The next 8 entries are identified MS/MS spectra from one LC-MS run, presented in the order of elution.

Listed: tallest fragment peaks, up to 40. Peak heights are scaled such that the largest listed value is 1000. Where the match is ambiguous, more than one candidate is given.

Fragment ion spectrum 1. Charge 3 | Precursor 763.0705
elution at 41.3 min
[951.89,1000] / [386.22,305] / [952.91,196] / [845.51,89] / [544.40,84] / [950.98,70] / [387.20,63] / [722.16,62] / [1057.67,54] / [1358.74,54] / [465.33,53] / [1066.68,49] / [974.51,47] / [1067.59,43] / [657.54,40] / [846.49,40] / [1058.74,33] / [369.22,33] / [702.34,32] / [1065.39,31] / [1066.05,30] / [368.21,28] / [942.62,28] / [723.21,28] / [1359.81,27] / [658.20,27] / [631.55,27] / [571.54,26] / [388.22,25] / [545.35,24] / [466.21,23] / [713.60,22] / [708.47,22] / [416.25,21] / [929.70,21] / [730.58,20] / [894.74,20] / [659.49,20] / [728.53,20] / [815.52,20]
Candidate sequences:
1. (tmt)-GEAGSVDEIGVDAK(tmt)DPNR (highly likely)
Modified residues: a TMT 6/10/11-plex tag on the N-terminus and a TMT 6/10/11-plex tag on K14 | Matched intensity: 71% | Precursor neutral mass: 2286.190 Da
Peak annotations:
b15++ 951.89
y3 386.22
b7 845.51
b4 544.40
y3 isotope 387.20
y11++ 722.16
b12 1358.74
y6++ 465.33
b8 974.51
y10++ 657.54
b7 isotope 846.49
y3-NH3 369.22
y3-H2O 368.21
b15-H2O++ 942.62
b12 isotope 1359.81
b4 isotope 545.35
b2 416.25
y6 929.70
b6 730.58

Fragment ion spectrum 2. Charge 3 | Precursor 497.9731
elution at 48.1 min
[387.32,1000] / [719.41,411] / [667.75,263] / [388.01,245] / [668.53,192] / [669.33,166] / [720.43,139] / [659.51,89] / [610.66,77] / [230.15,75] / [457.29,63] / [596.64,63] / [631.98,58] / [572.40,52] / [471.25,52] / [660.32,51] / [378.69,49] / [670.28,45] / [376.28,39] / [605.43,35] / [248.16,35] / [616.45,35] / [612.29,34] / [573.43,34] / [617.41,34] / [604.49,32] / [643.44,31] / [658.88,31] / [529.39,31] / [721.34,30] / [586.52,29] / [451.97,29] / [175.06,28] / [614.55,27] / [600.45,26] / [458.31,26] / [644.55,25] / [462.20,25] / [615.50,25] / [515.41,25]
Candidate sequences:
1. (tmt)-AGVFDLAGK(tmt)R (almost certain)
Modified residues: a TMT 6/10/11-plex tag on the N-terminus and a TMT 6/10/11-plex tag on K9 | Matched intensity: 48% | Precursor neutral mass: 1490.897 Da
Peak annotations:
y5++ 387.32
b5 719.41
b5 isotope 720.43
b9++ 659.51
b3 457.29
b4 604.49
y1 175.06
b3 isotope 458.31

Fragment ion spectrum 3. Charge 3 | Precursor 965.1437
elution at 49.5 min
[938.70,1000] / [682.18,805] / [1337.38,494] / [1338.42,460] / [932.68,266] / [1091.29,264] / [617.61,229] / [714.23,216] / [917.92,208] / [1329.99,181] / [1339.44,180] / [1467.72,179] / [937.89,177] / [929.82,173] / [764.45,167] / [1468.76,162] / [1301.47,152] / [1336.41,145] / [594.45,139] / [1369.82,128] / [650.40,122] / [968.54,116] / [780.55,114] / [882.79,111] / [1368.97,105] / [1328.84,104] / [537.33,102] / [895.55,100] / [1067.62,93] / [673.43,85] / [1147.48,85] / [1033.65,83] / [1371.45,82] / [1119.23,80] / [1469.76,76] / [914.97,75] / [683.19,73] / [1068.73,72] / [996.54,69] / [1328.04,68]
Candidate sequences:
1. (tmt)-GSYLNMTAGNNDEM(ox)ITRGEFAK(tmt) (highly likely)
Modified residues: a TMT 6/10/11-plex tag on the N-terminus, oxidation on M14 and a TMT 6/10/11-plex tag on K22 | Matched intensity: 19% | Precursor neutral mass: 2892.409 Da
Peak annotations:
b12 1467.72
b5 764.45
b12 isotope 1468.76
y3 594.45
b4 650.40
a7 968.54
y5 780.55
b3 537.33
b6 895.55
b8 1067.62
b8 isotope 1068.73
b7 996.54

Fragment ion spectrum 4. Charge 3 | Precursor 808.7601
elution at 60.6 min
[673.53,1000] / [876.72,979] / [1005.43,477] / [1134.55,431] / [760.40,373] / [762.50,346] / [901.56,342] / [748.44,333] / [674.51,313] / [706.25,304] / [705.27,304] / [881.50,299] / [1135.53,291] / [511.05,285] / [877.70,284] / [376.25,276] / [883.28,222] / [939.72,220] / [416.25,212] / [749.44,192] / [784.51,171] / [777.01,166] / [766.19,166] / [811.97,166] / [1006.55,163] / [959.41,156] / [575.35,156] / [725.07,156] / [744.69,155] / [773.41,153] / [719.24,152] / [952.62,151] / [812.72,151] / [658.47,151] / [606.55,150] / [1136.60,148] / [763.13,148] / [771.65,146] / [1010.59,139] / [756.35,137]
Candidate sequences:
1. (tmt)-ADFWRDETC(cam)LVEPSLK(tmt) (almost certain)
Modified residues: a TMT 6/10/11-plex tag on the N-terminus, carbamidomethylation on C9 and a TMT 6/10/11-plex tag on K16 | Matched intensity: 51% | Precursor neutral mass: 2423.258 Da
Peak annotations:
y4 673.53
b12++ 876.72
y14++ 1005.43
y11++ 760.40
b10++ 762.50
y6 901.56
y4 isotope 674.51
b9++ 706.25
b6++ 511.05
y1 376.25
b2 416.25
y5-H2O 784.51
b11++ 811.97
b7++ 575.35

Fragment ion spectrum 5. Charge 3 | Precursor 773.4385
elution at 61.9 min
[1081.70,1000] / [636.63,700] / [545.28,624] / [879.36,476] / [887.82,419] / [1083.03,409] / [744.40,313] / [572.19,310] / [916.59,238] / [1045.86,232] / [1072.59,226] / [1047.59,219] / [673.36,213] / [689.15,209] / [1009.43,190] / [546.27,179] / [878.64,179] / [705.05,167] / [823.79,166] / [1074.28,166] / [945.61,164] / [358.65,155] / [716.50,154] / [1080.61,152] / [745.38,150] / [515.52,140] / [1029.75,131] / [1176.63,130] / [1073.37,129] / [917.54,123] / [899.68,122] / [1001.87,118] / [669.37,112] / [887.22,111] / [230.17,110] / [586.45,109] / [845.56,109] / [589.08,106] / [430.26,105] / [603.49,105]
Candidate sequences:
1. (tmt)-SLDQASTDELLAELAK(tmt)R (almost certain)
Modified residues: a TMT 6/10/11-plex tag on the N-terminus and a TMT 6/10/11-plex tag on K16 | Matched intensity: 56% | Precursor neutral mass: 2317.294 Da
Peak annotations:
y9++ 636.63
b3 545.28
y14++ 887.82
b5 or y11++ 744.40
y8++ 572.19
y6 916.59
b16++ 1072.59
b8 1047.59
b4 673.36
b3 isotope 546.27
y14-H2O++ 878.64
y13++ 823.79
y4++ 358.65
y4 716.50
y7++ or b8-H2O++ 515.52
y7 1029.75
b9 1176.63
y6 isotope 917.54
y16++ 1001.87
y5 845.56
b9++ 589.08
b2 430.26
y3 603.49

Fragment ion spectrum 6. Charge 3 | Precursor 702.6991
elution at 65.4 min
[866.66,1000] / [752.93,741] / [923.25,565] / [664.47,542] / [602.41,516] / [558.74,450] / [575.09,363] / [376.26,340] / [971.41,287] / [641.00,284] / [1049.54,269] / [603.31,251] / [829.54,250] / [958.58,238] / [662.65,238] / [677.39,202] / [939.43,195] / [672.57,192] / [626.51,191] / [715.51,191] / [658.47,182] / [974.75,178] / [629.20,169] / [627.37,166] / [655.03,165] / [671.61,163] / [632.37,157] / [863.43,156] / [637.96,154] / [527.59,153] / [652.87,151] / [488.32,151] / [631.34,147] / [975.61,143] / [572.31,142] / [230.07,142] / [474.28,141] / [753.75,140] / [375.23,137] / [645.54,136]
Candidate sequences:
1. (tmt)-NFGEWGEVENINLISR (almost certain)
Modified residues: a TMT 6/10/11-plex tag on the N-terminus | Matched intensity: 50% | Precursor neutral mass: 2105.075 Da
Peak annotations:
b13++ 866.66
b11++ 752.93
b14++ 923.25
y5 602.41
b8++ 575.09
b7 1049.54
y5 isotope 603.31
y7 829.54
y8 958.58
b4 677.39
y6 715.51
b5 863.43
y4 488.32
b2-NH3 474.28
y3 375.23

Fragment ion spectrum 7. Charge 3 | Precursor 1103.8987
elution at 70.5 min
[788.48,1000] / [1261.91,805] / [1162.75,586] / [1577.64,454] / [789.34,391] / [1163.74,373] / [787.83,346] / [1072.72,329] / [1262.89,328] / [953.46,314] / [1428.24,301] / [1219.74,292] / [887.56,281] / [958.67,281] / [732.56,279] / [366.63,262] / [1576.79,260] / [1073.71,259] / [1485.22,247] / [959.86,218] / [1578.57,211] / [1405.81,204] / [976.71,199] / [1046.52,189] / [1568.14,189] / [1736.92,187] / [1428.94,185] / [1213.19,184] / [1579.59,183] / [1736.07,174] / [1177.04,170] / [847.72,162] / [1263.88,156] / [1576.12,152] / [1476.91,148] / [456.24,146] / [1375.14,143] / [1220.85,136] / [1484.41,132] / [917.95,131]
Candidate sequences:
1. (tmt)-LLGC(cam)DVANFGEASGDEALVWEDK(tmt)LSR (almost certain)
Modified residues: a TMT 6/10/11-plex tag on the N-terminus, carbamidomethylation on C4 and a TMT 6/10/11-plex tag on K23 | Matched intensity: 66% | Precursor neutral mass: 3308.674 Da
Peak annotations:
b5 788.48
y8 or y21++ 1261.91
y7 1162.75
b5 isotope 789.34
y7 isotope 1163.74
b8 1072.72
y15++ 953.46
b9 1219.74
b6 887.56
b7 958.67
y4 732.56
b8 isotope 1073.71
b7 isotope 959.86
b11 1405.81
y6 976.71
y17++ 1046.52
b25++ 1568.14
y10-NH3 1428.94
y19++ 1177.04
y5 847.72
b12 1476.91
b9 isotope 1220.85
y25++ 1484.41
y14++ 917.95

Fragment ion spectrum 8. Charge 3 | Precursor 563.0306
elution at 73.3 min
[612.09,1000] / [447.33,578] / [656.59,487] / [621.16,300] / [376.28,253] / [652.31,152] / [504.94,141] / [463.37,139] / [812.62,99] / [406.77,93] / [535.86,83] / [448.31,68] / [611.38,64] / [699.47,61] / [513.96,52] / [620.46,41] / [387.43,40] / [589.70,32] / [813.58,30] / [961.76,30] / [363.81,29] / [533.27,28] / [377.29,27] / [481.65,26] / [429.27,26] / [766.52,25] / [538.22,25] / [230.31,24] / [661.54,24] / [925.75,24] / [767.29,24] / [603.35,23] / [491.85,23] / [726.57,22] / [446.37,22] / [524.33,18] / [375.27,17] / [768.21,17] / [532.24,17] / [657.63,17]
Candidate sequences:
1. (tmt)-VEVAALLTTLAK(tmt) (almost certain)
Modified residues: a TMT 6/10/11-plex tag on the N-terminus and a TMT 6/10/11-plex tag on K12 | Matched intensity: 80% | Precursor neutral mass: 1686.070 Da
Peak annotations:
b10-H2O++ 612.09
y2 447.33
b11++ 656.59
b10++ 621.16
y1 376.28
b8-H2O++ 504.94
b7++ 463.37
b6 812.62
b6++ 406.77
y2 isotope 448.31
b5 699.47
b8++ 513.96
b6 isotope 813.58
y1 isotope 377.29
y4 661.54
b7 925.75

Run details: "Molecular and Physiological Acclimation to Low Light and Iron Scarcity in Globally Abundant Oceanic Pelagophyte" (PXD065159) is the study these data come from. Sample: Pelagomonas calceolata. The study examines how the marine pelagophyte Pelagomonas calceolata acclimates to combined iron and light limitation. Cultures grown at high or low light and iron replete, deplete, or iron-resupplied were sampled at day and night for TMT-labelled proteomics, pooled into five TMT 10-plex sets with internal reference channels and fractionated by high-pH chromatography. Experimental condition: strain: CCMP1756; material: cells; medium: Aquil synthetic seawater; mixed conditions: iron replete, deplete and resupply at high and low light, day and night, plus pooled reference; fraction: 9. Proteins were digested with trypsin. These are CID spectra acquired on LTQ Orbitrap Velos. MS2 resolution: low (0.5 m/z tolerance).